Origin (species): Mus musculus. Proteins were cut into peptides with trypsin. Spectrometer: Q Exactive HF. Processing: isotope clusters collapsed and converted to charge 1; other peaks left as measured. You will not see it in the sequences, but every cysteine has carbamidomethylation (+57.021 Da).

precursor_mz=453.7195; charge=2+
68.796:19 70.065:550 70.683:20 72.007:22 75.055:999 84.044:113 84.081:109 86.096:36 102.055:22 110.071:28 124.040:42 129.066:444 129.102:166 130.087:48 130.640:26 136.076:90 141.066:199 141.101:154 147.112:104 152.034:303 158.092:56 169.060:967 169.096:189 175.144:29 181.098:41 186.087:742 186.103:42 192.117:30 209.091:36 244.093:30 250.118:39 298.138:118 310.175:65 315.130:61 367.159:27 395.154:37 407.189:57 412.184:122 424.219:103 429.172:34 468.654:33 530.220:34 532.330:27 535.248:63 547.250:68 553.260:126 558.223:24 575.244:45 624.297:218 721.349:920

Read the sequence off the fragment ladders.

In neutral form, the 2+ precursor at m/z 453.7195 has a mass of 905.424 Da.

y series read C-terminus first; origin at water plus a proton (19.018):
y1 147.112: +128.094 = K
y2 310.175: +163.063 = Y
y3 424.219: +114.044 = N
y4 553.260: +129.041 = E
y5 624.297: +71.037 = A
y6 721.349: +97.052 = P
Difference between MH+ and the last y ion: 185.08 = possibly A + N, or G + Q

Result: [185.08]PAENYK, incomplete where a mass is shown.

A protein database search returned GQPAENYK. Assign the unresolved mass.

GQ accounts for the 185.08 gap (calc. 185.080).
The peptide's calculated mass is 905.424 Da.

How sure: 99%
Fragment annotation: imm(P) 70.065 | imm(E-H2O) 84.044 | imm(K-NH3) 84.081 | imm(E) 102.055 | y1-H2O 129.102 | y1-NH3 130.087 | imm(Y) 136.076 | int. PA-CO 141.101 | y1 147.112 | a2 158.092 | b2-NH3 169.060 | int. PA 169.096 | b2 186.087 | int. EN 244.093 | int. PAE 298.138 | y2 310.175 | int. AEN 315.130 | y3-NH3 407.189 | int. PAEN 412.184 | y3 424.219 | y4-H2O 535.248 | y4 553.260 | int. PAENY 575.244 | y5 624.297 | y6 721.349